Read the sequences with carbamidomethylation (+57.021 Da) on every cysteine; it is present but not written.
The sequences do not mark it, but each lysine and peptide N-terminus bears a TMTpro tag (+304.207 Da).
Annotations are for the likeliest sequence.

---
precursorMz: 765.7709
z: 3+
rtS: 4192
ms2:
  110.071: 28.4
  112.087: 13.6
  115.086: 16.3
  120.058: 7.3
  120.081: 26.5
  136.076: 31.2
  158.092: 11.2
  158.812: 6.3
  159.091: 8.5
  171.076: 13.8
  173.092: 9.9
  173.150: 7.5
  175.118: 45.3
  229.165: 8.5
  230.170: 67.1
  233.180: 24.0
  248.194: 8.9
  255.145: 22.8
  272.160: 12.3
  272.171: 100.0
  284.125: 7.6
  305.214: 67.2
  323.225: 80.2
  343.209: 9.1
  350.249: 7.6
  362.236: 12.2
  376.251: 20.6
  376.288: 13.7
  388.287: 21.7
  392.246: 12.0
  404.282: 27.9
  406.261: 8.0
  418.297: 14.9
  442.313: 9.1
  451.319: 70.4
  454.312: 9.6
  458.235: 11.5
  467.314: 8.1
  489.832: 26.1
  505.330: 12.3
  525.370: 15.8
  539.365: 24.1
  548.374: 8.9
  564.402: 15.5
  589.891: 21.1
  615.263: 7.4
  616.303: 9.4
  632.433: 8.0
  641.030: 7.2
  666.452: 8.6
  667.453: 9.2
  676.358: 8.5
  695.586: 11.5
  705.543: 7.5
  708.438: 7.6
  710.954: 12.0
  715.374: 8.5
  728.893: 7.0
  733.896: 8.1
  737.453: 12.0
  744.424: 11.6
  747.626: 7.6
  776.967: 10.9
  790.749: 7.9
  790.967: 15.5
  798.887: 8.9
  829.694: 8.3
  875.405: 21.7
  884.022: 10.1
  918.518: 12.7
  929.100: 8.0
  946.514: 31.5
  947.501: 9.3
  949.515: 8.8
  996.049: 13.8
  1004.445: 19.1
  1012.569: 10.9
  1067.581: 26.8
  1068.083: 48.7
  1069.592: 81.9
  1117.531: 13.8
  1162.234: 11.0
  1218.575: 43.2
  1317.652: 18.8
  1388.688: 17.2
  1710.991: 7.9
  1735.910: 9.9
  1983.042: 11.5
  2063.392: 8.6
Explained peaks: nothing assigned
Sequence: none found

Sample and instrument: The origin of the sample is Homo sapiens. Digest: trypsin. Acquisition details: instrument Orbitrap Exploris 480, fragmentation HCD.